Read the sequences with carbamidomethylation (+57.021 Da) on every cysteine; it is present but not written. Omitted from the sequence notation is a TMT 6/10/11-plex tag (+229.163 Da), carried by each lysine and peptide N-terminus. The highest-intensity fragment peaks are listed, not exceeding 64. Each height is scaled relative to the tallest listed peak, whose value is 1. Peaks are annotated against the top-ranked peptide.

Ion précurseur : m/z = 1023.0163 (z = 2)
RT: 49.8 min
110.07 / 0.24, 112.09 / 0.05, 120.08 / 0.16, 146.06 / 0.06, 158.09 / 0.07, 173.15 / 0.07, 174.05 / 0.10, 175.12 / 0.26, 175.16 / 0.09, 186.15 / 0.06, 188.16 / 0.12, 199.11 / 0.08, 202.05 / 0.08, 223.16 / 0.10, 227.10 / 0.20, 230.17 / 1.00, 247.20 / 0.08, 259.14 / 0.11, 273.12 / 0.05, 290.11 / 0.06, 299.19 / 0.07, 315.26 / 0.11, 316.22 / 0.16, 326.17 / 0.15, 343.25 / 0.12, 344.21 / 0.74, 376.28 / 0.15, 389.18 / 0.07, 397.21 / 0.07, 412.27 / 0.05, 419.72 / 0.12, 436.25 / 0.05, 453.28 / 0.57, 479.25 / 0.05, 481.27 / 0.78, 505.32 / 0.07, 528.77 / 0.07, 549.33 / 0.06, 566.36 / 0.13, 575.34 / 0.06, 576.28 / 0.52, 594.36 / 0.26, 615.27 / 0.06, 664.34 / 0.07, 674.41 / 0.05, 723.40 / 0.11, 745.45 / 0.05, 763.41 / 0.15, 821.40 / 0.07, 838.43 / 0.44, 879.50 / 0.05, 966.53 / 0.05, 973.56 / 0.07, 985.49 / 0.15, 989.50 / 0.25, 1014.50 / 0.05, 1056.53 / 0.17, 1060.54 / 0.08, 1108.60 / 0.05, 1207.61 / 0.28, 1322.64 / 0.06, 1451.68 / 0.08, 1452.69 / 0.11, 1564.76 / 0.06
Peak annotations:
175.12  y1
664.34  y5
763.41  y6
989.50  y8
1060.54  y9
1207.61  y10
1322.64  y11
1451.68  y12
1564.76  y13
344.21  b1
481.27  b2
594.36  b3
723.40  b4
838.43  b5
985.49  b6
1056.53  b7
528.77  b7(2+)
158.09  y1-NH3
259.14  y2-NH3
576.28  y4-NH3
821.40  b5-NH3
316.22  a1
453.28  a2
566.36  a3
1014.50  prec-NH3(2+)
199.11  int(PE-CO)
227.10  int(PE)
290.11  int(AW(+31.99))
326.17  int(PEV)
389.18  int(VAW(+31.99))
397.21  int(APEV)
615.27  int(PEVAW(+31.99))
110.07  H immonium
112.09  R-NH3 immonium
120.08  F immonium
230.17  whole tag
1452.69  y12+i
Plausible peptides:
1. NHIEDFAPEVAW(+31.99)VTR, 85%
Share of listed intensity explained: 80%; Cleavages seen: 10 of 14; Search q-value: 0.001; Species: Mus musculus; Measured neutral mass: 2044.018 Da

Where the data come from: Species: Mus musculus. Sample conditions: strain: C57BL/6 background; material: tibialis anterior muscle; health: mixed: healthy and Duchenne muscular dystrophy models; multiplexed genotypes: wild type, mdx, mdx52 (3 mice each); fraction: IEF fraction 55. The digestion used trypsin. Instrument used: Q Exactive. Fragmentation used: HCD.